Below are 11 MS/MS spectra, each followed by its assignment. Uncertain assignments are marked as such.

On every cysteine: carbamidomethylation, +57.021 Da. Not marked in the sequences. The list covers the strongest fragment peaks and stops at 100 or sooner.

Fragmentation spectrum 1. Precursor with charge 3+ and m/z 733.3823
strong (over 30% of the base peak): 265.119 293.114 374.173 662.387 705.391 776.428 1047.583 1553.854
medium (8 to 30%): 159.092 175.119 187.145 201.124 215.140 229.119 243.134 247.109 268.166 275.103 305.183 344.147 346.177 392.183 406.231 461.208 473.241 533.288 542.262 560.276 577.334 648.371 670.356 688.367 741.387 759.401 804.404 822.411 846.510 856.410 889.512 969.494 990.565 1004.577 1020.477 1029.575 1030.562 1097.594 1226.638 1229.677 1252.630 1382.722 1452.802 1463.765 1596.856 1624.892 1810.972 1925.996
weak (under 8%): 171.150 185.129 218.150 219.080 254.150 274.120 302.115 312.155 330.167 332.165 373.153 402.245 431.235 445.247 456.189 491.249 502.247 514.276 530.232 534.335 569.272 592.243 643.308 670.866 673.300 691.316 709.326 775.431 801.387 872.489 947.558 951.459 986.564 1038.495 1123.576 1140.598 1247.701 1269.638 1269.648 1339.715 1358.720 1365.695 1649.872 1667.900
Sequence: EYVVSMLESLGTLAGAK(+43.01)TSAK, 0.90
Formula: C95H160N24O33S; Monoisotopic mass: 2197.1300 Da; Intensity explained: 52%; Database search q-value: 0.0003; Observed mass: 2197.125 Da
Annotation: 185.13 [internal LA], 187.15 [internal TL-CO], 201.12 [y2-NH3], 215.14 [internal TL], 218.15 [y2], 219.08 [internal SM], 243.13 [internal LE], 265.12 [a2], 275.10 [b2-H2O], 293.11 [b2], 305.18 [y3], 312.16 [internal LES-H2O], 330.17 [internal LES], 332.17 [internal SML], 374.17 [b3-H2O], 392.18 [b3], 406.23 [y4], 431.24 [internal VSML], 461.21 [internal SMLE], 473.24 [b4-H2O], 491.25 [b4], 560.28 [b5-H2O], 577.33 [y5], 648.37 [y6], 688.37 [y7-NH3], 691.32 [b6-H2O], 705.39 [y7], 709.33 [b6], 759.40 [y8-NH3], 776.43 [y8], 804.40 [b7-H2O], 822.41 [b7], 872.49 [y9-NH3], 889.51 [y9], 951.46 [b8], 990.57 [y10], 1020.48 [b9-H2O], 1029.58 [y11-H2O], 1030.56 [y11-NH3], 1038.50 [b9], 1047.58 [y11], 1229.68 [y13-H2O], 1247.70 [y13], 1358.72 [y14-H2O]

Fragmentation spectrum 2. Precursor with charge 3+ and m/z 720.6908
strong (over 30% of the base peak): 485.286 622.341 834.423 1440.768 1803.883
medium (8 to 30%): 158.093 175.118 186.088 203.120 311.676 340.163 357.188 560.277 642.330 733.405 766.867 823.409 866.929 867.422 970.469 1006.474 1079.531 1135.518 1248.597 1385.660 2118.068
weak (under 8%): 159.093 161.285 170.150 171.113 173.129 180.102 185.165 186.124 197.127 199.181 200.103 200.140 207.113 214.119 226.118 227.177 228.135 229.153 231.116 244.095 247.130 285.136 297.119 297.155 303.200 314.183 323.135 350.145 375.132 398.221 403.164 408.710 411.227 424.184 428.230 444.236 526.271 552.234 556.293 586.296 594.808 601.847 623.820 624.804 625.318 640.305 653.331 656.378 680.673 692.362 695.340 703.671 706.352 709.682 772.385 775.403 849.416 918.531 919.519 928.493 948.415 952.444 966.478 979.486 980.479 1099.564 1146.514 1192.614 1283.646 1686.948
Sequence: NAK(+43.01)ASIFHIEGDPDHPVNR, 0.90
Formula: C93H142N30O30; Monoisotopic mass: 2159.0508 Da; Intensity explained: 56%; Observed mass: 2159.051 Da
Annotation: 158.09 [a2], 175.12 [y1], 186.09 [b2], 186.12 [internal VN-CO], 214.12 [internal VN], 285.14 [internal FH], 311.68 [y5^2], 314.18 [internal AK(+43.01)A], 340.16 [b3-NH3], 350.15 [internal PDH], 357.19 [b3], 398.22 [internal IFH], 408.71 [y7-H2O^2], 428.23 [b4], 485.29 [y4], 622.34 [y5], 624.80 [y11^2], 766.87 [y13^2], 775.40 [b7], 823.41 [y14^2], 834.42 [y7], 866.93 [y15^2], 979.49 [y17-NH3^2], 1006.47 [y9], 1135.52 [y10], 1248.60 [y11], 1385.66 [y12], 1803.88 [y16]

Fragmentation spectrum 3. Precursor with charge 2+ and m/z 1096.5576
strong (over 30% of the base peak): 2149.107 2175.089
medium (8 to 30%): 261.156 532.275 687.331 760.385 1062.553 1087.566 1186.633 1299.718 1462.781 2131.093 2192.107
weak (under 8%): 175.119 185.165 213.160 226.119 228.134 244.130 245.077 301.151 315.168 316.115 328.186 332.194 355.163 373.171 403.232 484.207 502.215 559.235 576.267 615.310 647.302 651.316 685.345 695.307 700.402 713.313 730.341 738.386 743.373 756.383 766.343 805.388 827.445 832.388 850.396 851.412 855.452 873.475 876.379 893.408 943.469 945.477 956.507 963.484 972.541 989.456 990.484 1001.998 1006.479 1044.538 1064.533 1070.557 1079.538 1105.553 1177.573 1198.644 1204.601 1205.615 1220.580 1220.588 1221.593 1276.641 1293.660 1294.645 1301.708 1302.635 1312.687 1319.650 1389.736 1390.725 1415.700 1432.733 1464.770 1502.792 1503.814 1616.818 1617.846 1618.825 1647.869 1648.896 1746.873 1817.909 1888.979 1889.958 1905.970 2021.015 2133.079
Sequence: KDEEGK(+43.01)YLVDVILDEAANK, 0.90
Formula: C95H154N24O35; Monoisotopic mass: 2191.1008 Da; Intensity explained: 41%; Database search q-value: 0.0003; Observed mass: 2191.101 Da
Annotation: 226.12 [b2-H2O], 244.13 [b2], 261.16 [y2], 315.17 [y3-NH3], 316.12 [internal EEG], 328.19 [internal LVD], 332.19 [y3], 355.16 [b3-H2O], 373.17 [b3], 403.23 [y4], 484.21 [b4-H2O], 502.22 [b4], 532.28 [y5], 559.24 [b5], 647.30 [y6], 713.31 [b6-NH3], 730.34 [b6], 760.39 [y7], 855.45 [y8-H2O], 873.48 [y8], 876.38 [b7-NH3], 893.41 [b7], 972.54 [y9], 989.46 [b8-NH3], 1006.48 [b8], 1087.57 [y10], 1105.55 [b9], 1186.63 [y11], 1220.58 [b10], 1221.59 [b10 isotope], 1299.72 [y12], 1302.64 [b11-NH3], 1319.65 [b11], 1415.70 [b12-NH3], 1432.73 [b12], 1462.78 [y13], 2192.11 [p]

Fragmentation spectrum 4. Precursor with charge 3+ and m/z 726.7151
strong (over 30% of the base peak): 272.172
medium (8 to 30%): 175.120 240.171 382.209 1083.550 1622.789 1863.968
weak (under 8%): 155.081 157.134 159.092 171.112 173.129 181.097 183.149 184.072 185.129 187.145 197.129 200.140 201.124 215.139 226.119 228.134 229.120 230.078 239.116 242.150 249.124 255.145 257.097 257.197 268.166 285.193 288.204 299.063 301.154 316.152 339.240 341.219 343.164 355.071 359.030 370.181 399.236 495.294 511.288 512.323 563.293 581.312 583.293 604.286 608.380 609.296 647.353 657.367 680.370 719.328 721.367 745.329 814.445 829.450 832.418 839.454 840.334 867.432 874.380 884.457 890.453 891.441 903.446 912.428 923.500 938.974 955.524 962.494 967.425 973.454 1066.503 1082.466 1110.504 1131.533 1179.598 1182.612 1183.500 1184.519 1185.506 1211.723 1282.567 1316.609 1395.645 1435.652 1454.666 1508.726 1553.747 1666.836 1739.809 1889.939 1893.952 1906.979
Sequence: K(+43.01)LNLLVTDKHVEGWDDPR, 0.70; or (+43.01)-KLNLLVTDKHVEGWDDPR, 0.20
Too few site-determining ions to place the modification firmly.
Observed mass: 2177.123 Da
Annotation (top candidate): 159.09 [Imm-W], 173.13 [internal VT-CO], 175.12 [y1], 200.14 [internal LN-CO], 201.12 [internal VT], 228.13 [internal LN], 229.12 [internal VE], 255.15 [y2-NH3], 257.20 [a2], 268.17 [b2-NH3], 272.17 [y2], 285.19 [b2], 316.15 [internal VTD], 341.22 [internal LNL], 382.21 [b3-NH3], 399.24 [b3], 495.29 [b4-NH3], 512.32 [b4], 608.38 [b5-NH3], 719.33 [y12-NH3^2], 745.33 [y6], 874.38 [y7], 890.45 [y15^2], 938.97 [y16-NH3^2], 973.45 [y8], 1110.50 [y9], 1454.67 [y12], 1553.75 [y13], 1666.84 [y14], 1889.94 [b16-NH3], 1893.95 [y16], 1906.98 [b16]

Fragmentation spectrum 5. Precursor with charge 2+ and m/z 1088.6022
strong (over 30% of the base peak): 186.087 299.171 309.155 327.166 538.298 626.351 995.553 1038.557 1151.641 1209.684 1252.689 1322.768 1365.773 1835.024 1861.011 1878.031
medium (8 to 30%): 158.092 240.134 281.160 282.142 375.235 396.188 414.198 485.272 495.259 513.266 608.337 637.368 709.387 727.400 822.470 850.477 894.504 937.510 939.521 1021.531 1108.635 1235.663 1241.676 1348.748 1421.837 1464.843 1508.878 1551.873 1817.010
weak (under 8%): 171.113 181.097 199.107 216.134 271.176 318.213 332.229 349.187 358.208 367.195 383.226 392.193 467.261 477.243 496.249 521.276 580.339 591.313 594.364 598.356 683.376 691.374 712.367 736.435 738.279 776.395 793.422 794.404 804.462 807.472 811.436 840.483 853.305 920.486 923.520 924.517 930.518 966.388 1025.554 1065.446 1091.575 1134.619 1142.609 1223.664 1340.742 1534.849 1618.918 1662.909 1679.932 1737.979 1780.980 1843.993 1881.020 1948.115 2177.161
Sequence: NAIPTQSVLTITSNVVYGK(+43.01)K, 0.85
Formula: C96H162N26O31; Monoisotopic mass: 2175.1899 Da; Intensity explained: 64%; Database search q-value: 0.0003; Observed mass: 2175.190 Da
Annotation: 158.09 [a2], 171.11 [internal PT-CO], 181.10 [internal PT-H2O], 186.09 [b2], 199.11 [internal PT], 271.18 [a3], 281.16 [b3-H2O], 282.14 [b3-NH3], 299.17 [b3], 309.16 [internal PTQ-H2O], 318.21 [y2], 327.17 [internal PTQ], 358.21 [y3-NH3], 375.24 [y3], 383.23 [internal AIPT], 392.19 [internal YGK(+43.01)], 414.20 [internal PTQS], 513.27 [internal PTQSV], 521.28 [y4-NH3], 538.30 [y4], 626.35 [internal PTQSVL], 637.37 [y5], 712.37 [b7], 736.44 [y6], 793.42 [b8-H2O], 794.40 [b8-NH3], 811.44 [b8], 850.48 [y7], 920.49 [y8-NH3], 924.52 [b9], 930.52 [y17-H2O^2], 937.51 [y8], 939.52 [y17^2], 1021.53 [y9-NH3], 1025.55 [b10], 1038.56 [y9], 1134.62 [y10-NH3], 1151.64 [y10], 1235.66 [y11-NH3], 1252.69 [y11], 1348.75 [y12-NH3], 1365.77 [y12], 1464.84 [y13], 1534.85 [y14-NH3], 1551.87 [y14], 1662.91 [y15-NH3], 1679.93 [y15], 1780.98 [y16], 1861.01 [y17-NH3], 1878.03 [y17]

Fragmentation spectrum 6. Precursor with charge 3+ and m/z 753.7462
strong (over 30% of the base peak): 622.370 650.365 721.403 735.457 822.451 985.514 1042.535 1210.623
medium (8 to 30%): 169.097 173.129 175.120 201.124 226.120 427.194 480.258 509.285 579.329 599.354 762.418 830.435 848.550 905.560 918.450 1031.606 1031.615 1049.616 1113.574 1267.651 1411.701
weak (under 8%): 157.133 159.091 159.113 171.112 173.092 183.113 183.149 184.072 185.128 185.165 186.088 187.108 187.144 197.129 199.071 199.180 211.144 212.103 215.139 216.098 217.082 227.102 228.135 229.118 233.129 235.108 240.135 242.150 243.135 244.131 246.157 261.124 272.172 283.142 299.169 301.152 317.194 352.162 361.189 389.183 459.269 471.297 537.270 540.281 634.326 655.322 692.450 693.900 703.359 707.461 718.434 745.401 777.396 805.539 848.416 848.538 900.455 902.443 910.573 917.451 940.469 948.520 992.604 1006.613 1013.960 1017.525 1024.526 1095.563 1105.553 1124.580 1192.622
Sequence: HSK(+43.01)LLILGSGPAGYTAAVYAAR, 0.90
Formula: C102H163N29O29; Monoisotopic mass: 2258.2172 Da; Intensity explained: 67%; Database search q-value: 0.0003; Observed mass: 2258.217 Da
Annotation: 169.10 [internal PA], 171.11 [internal LG], 173.09 [internal TA], 175.12 [y1], 226.12 [internal GPA], 235.11 [internal YA], 242.15 [internal AAV], 244.13 [internal TAA], 246.16 [y2], 283.14 [internal GPAG], 317.19 [y3], 389.18 [internal PAGY], 480.26 [y4], 509.29 [b4], 579.33 [y5], 622.37 [b5], 634.33 [y13^2], 650.37 [y6], 707.46 [a6], 718.43 [b6-NH3], 721.40 [y7], 735.46 [b6], 822.45 [y8], 848.54 [b7], 905.56 [b8], 985.51 [y9], 1024.53 [y10-H2O], 1031.61 [b10-H2O], 1042.54 [y10], 1049.62 [b10], 1095.56 [y11-H2O], 1113.57 [y11], 1192.62 [y12-H2O], 1210.62 [y12], 1267.65 [y13], 1411.70 [y15]

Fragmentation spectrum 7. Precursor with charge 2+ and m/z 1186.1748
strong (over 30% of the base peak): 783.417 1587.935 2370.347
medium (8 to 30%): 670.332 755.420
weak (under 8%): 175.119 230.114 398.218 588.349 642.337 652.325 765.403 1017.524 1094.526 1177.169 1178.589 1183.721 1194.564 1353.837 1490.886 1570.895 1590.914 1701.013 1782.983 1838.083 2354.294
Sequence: LGSQFHIPHGLANALLISNVIR via the M+1 peak, 0.90
Formula: C108H176N32O28; Monoisotopic mass: 2369.3332 Da; Intensity explained: 96%; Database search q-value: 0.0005; Observed mass: 2370.335 Da (M+1 peak)
Annotation: 175.12 [y1], 398.22 [internal FHI], 588.35 [y5], 642.34 [a6], 652.33 [b6-H2O], 670.33 [b6], 755.42 [a7], 765.40 [b7-H2O], 783.42 [b7], 1017.52 [b9], 1177.17 [p-NH3^2], 1183.72 [y11], 1353.84 [y13], 1490.89 [y14], 1570.90 [y15-NH3], 1587.94 [y15], 1701.01 [y16], 1782.98 [b17], 1838.08 [y17], 2370.35 [p]

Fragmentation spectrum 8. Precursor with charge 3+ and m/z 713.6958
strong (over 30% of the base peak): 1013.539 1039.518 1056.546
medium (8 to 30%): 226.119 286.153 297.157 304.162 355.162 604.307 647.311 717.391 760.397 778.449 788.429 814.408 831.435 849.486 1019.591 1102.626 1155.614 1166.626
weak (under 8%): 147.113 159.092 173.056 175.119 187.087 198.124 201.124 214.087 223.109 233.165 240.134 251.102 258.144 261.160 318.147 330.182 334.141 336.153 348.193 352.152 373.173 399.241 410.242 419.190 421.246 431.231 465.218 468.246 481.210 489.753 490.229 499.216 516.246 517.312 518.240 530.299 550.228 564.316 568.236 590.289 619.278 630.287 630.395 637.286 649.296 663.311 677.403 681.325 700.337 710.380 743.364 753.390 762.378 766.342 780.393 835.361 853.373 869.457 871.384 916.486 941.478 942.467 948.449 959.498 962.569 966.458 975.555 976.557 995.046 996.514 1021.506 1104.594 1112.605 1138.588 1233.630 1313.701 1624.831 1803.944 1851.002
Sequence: DGISYTFSIVPQALGK(+43.01)DER, 0.90
Formula: C94H147N25O32; Monoisotopic mass: 2138.0644 Da; Intensity explained: 52%; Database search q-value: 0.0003; Protein: Formate acetyltransferase (pflB, A0A7H8UCN3); Observed mass: 2138.066 Da
Annotation: 173.06 [b2], 175.12 [y1], 198.12 [internal PQ-CO], 201.12 [internal IS], 223.11 [internal SY-CO], 226.12 [internal PQ], 251.10 [internal SY], 258.14 [a3], 286.15 [y2-H2O], 297.16 [internal PQA], 304.16 [y2], 330.18 [internal FSI-H2O], 334.14 [internal SYT-H2O], 348.19 [internal FSI], 352.15 [internal SYT], 355.16 [b4-H2O], 373.17 [b4], 410.24 [internal PQAL], 419.19 [y3], 590.29 [y4], 619.28 [b6-H2O], 630.29 [y5-NH3], 637.29 [b6], 647.31 [y5], 743.36 [y6-NH3], 760.40 [y6], 766.34 [b7-H2O], 814.41 [y7-NH3], 831.44 [y7], 853.37 [b8-H2O], 871.38 [b8], 941.48 [y8-H2O], 942.47 [y8-NH3], 959.50 [y8], 966.46 [b9-H2O], 1039.52 [y9-NH3], 1056.55 [y9], 1138.59 [y10-NH3], 1155.61 [y10]

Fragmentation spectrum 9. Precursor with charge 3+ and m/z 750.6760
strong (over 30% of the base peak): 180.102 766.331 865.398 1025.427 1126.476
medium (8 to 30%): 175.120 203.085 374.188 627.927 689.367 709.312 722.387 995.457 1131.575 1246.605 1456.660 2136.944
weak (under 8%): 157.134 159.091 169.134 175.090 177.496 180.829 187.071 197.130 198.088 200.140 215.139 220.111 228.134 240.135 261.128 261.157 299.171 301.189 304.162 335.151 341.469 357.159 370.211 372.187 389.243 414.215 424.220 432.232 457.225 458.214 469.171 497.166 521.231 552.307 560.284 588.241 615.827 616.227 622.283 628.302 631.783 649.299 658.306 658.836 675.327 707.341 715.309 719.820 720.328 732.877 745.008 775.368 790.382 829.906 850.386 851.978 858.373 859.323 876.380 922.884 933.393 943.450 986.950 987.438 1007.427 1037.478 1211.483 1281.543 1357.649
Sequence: IM(+15.99)SDEHFQN(+0.98)GGTNIHYLEK, 0.85
Formula: C97H144N26O34S; Monoisotopic mass: 2249.0059 Da; Intensity explained: 14%; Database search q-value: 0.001; Observed mass: 2249.006 Da
Annotation: 197.13 [b2-CH4SO], 261.13 [b2], 389.24 [y3], 552.31 [y4], 689.37 [y5], 745.01 [p-NH3^3], 829.91 [y14^2], 922.88 [b16-NH3^2], 986.95 [y17-NH3^2], 995.46 [y17^2], 1246.61 [y11], 1357.65 [y12-NH3], 2136.94 [y18]

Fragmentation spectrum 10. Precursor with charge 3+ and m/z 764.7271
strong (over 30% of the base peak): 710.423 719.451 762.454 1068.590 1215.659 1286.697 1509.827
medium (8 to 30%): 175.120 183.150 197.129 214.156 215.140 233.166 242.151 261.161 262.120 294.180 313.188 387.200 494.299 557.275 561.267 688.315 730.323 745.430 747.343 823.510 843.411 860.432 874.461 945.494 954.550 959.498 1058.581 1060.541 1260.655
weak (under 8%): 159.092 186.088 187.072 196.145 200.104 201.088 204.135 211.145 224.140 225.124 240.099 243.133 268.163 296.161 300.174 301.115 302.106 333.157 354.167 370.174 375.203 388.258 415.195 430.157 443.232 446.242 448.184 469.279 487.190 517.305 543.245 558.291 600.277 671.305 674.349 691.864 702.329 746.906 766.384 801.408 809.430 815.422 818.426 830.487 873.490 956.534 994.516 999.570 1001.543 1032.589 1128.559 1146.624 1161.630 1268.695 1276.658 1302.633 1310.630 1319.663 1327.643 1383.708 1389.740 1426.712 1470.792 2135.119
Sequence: IFNADWIIDGEQQPK(+43.01)SLFK, 0.90
Formula: C106H158N26O31; Monoisotopic mass: 2291.1586 Da; Intensity explained: 25%; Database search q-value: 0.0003; Observed mass: 2291.159 Da
Annotation: 159.09 [Imm-W], 204.14 [y3^2], 233.17 [a2], 261.16 [b2], 294.18 [y2], 301.12 [internal NAD], 333.16 [internal FNA], 375.20 [b3], 430.16 [internal DGEQ], 446.24 [b4], 448.18 [internal FNAD], 469.28 [internal PK(+43.01)SL], 494.30 [y4], 561.27 [b5], 730.32 [b6-NH3], 745.43 [y6-NH3], 747.34 [b6], 762.45 [y6], 843.41 [b7-NH3], 860.43 [b7], 873.49 [y7-NH3], 959.50 [y16^2], 1001.54 [y8-NH3], 1302.63 [y11-NH3], 1319.66 [y11]

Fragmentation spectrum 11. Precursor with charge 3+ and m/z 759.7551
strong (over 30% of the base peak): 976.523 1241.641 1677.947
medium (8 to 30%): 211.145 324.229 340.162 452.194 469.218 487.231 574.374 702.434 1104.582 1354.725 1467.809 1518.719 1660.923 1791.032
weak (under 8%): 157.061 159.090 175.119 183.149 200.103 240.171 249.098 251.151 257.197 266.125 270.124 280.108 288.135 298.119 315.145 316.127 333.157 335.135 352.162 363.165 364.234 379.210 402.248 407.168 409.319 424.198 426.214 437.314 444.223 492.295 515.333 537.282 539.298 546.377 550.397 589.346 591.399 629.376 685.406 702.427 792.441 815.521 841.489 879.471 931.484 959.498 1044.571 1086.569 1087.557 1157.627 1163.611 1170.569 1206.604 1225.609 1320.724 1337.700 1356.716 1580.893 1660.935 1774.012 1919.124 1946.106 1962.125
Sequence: EWK(+43.01)IPLLIHQPSYNLLNR, 0.90
Formula: C106H165N29O27; Monoisotopic mass: 2276.2430 Da; Intensity explained: 79%; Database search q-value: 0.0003; Observed mass: 2276.243 Da
Annotation: 159.09 [Imm-W], 175.12 [y1], 183.15 [internal IP-CO], 211.15 [internal IP], 251.15 [internal IH], 266.13 [internal HQ], 288.14 [a2], 298.12 [b2-H2O], 316.13 [b2], 324.23 [internal IPL], 364.23 [internal LIH], 379.21 [internal IHQ], 402.25 [y3], 437.31 [internal IPLL], 469.22 [b3-H2O], 487.23 [b3], 492.30 [internal LIHQ], 515.33 [y4], 574.37 [internal PLLIH], 629.38 [y5], 702.43 [internal PLLIHQ], 792.44 [y6], 879.47 [y7], 959.50 [y8-NH3], 976.52 [y8], 1086.57 [y9-H2O], 1087.56 [y9-NH3], 1104.58 [y9], 1241.64 [y10], 1337.70 [y11-NH3], 1354.73 [y11], 1467.81 [y12], 1580.89 [y13], 1660.92 [y14-NH3], 1677.95 [y14], 1774.01 [y15-NH3], 1791.03 [y15], 1962.13 [y16]

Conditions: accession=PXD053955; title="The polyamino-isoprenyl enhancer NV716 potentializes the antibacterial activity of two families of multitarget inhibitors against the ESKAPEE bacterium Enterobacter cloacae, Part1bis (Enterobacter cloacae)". This one is from Enterobacter cloacae. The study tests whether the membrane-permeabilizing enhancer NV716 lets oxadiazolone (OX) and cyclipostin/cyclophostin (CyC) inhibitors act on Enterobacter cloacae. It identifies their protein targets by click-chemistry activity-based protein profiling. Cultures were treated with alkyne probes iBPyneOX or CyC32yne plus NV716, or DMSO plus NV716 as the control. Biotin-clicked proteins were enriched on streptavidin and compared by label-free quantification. Protein cleavage by trypsin. The peptides were measured on Q Exactive Plus. Fragment m/z values are singly charged equivalents where a charge could be assigned, and as recorded otherwise.